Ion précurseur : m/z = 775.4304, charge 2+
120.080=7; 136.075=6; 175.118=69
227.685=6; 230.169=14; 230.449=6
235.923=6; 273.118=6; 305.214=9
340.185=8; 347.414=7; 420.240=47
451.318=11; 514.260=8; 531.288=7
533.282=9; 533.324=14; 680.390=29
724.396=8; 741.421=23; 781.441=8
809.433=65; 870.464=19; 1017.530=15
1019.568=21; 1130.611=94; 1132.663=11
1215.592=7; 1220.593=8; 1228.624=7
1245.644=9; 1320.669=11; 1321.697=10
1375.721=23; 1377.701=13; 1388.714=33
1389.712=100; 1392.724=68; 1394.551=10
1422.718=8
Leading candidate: none found

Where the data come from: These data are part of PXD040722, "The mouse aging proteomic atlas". The sample originates from Mus musculus. Recorded for this sample: strain: C57BL/6J; genotype: wild type; mixed in run: ages 6, 15, 24 and 30 months. Peptides were produced with trypsin as the protease. What were the spectra measured on? Orbitrap Fusion Lumos.